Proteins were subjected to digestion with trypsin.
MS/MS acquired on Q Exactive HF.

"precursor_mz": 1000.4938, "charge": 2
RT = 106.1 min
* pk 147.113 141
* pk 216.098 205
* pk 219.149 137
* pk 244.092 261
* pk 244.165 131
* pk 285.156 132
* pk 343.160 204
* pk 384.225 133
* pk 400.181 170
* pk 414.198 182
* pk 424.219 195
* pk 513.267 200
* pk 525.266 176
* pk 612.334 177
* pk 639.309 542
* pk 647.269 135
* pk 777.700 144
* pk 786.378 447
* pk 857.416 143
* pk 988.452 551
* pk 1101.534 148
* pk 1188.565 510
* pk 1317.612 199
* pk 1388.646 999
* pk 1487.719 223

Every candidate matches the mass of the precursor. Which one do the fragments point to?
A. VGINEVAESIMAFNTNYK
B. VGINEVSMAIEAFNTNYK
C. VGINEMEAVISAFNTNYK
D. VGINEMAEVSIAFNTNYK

Candidate A: VGINEVAESIMAFNTNYK. Matched b and y ion counts: 15 for A, 11 for B, 9 for C and 9 for D.

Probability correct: 99%
Interpreted peaks: 147.113: y1, 424.219: y3, 525.266: y4, 639.309: y5, 786.378: y6, 857.416: y7, 988.452: y8, 1101.534: y9, 1188.565: y10, 1317.612: y11, 1388.646: y12, 1487.719: y13, 384.225: b4, 513.267: b5, 612.334: b6, 216.098: internal-NT, 244.092: internal-NE, 285.156: internal-GIN, 343.160: internal-NEV, 414.198: internal-GINE